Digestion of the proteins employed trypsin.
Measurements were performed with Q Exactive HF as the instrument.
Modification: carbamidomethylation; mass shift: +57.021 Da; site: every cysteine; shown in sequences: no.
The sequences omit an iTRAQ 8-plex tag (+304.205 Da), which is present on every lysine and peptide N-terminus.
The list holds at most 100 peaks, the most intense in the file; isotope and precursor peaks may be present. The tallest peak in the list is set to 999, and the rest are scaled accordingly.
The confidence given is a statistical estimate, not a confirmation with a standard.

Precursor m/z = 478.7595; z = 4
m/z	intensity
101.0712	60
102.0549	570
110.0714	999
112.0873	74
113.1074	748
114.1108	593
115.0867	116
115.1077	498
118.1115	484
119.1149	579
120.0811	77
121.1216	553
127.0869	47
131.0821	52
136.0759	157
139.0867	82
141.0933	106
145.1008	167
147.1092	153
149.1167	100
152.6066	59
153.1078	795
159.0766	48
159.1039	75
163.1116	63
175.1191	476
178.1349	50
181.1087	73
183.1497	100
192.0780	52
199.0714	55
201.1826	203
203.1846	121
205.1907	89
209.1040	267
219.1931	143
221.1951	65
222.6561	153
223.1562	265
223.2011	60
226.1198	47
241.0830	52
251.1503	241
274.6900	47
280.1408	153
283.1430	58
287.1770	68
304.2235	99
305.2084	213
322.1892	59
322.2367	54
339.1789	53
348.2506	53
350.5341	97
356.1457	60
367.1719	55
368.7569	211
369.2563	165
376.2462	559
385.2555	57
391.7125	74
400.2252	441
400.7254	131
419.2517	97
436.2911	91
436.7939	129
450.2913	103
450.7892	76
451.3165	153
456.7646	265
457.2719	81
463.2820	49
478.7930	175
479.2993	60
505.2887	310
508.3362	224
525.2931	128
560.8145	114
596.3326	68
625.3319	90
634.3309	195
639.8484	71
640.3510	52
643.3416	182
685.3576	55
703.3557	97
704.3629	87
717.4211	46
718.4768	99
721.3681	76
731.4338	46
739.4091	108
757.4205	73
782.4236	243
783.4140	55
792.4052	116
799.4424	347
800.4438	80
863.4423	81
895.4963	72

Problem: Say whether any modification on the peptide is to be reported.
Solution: No, nothing to report.

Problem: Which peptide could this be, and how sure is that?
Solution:
- AEESAAHLPEEIRR (confident)

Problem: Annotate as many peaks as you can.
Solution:
175.1191  y1
222.6561  y3++
287.1770  y4++
799.4424  y6
400.2252  y6++
456.7646  y7++
525.2931  y8++
350.5341  y8+++
560.8145  y9++
596.3326  y10++
639.8484  y11++
376.2462  b1
505.2887  b2
634.3309  b3
721.3681  b4
792.4052  b5
863.4423  b6
685.3576  y5-NH3
782.4236  y6-NH3
391.7125  y6-NH3++
895.4963  y7-NH3
703.3557  b4-H2O
348.2506  a1
280.1408  int AAH
322.1892  int AHL
356.1457  int PEE
367.1719  int SAAH
625.3319  int PEEIR
102.0549  immonium E
110.0714  immonium H
112.0873  immonium R-NH3
113.1074  reporter ion
114.1108  reporter ion
115.1077  reporter ion
118.1115  reporter ion
119.1149  reporter ion
121.1216  reporter ion
400.7254  y6++ isotope
640.3510  y11++ isotope
704.3629  b4-H2O isotope
800.4438  y6 isotope

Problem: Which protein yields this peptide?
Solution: Cytoskeleton associated protein 4 (CKAP4, A0A452FAH1), residues 349 to 362 (shared; other genes: 1).

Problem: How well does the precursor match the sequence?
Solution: Error in ppm: -1.5 (calculated m/z 478.7602).

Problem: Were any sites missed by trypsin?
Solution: 1 in total, after R13.

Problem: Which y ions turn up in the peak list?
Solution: y1, y3, y4, y6, y7, y8, y9, y10 and y11.